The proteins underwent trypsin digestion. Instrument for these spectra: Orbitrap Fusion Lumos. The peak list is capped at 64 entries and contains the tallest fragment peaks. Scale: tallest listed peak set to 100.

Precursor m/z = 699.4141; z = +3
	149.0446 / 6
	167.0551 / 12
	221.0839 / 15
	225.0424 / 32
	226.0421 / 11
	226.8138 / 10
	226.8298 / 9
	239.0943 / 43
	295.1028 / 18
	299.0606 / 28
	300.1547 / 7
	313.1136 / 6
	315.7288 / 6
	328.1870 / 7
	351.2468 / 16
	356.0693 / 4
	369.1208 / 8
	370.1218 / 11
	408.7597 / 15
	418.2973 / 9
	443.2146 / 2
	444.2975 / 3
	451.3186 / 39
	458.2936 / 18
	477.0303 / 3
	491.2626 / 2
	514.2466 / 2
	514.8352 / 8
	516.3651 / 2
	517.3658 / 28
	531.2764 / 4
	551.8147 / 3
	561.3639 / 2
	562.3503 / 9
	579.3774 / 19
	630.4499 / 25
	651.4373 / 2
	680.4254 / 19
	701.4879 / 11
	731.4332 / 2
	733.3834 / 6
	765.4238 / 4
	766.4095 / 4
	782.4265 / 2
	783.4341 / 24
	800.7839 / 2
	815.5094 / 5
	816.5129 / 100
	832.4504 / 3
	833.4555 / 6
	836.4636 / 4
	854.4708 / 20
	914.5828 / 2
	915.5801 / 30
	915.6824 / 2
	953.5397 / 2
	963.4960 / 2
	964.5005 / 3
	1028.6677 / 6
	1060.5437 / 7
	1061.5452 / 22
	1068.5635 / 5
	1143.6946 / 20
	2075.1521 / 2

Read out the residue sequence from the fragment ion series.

Taking the precursor at m/z 699.4141 with its charge of 3+, we get a neutral mass of 2095.220 Da.

y ladder, starting at 19.018 for water plus a proton, read from the C-terminus:
y1 451.3186: +432.3008 = K(+304.21)
y2 579.3774: +128.0588 = Q
y3 680.4254: +101.0480 = T
y4 783.4341: +103.0087 = C
y5 854.4708: +71.0367 = A
y6 953.5397: +99.0689 = V
y7 1068.5635: +115.0238 = D
From the final y ion to the full peptide (MH+): 1027.66 = a gap that this step does not resolve

From the N-terminus, the b series, with one proton (1.007) as its origin:
b1 418.2973: +417.2900 = L/I with the terminal +304.21
b2 517.3658: +99.0685 = V
b3 630.4499: +113.0841 = L/I
b4 701.4879: +71.0380 = A
b5 816.5129: +115.0250 = D
b6 915.5801: +99.0672 = V
b7 1028.6677: +113.0876 = L/I
b8 1143.6946: +115.0269 = D

Assigned peptide [TMTpro]-LVLADVLDVACTQK[TMTpro], theoretical mass 2095.221 Da. These steps cannot tell L from I.

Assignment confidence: 0.99
Ions assigned: y1 451.3186, y2 579.3774, y3 680.4254, y4 783.4341, y5 854.4708, y6 953.5397, y7 1068.5635, b1 418.2973, b2 517.3658, b3 630.4499, b4 701.4879, b5 816.5129, b6 915.5801, b7 1028.6677, b8 1143.6946, y2-H2O 561.3639, y2-NH3 562.3503, y4-H2O 765.4238, y4-NH3 766.4095, y5-H2O 836.4636, int(LAD) 300.1547, int(DVL) 328.1870, int(DVLD) 443.2146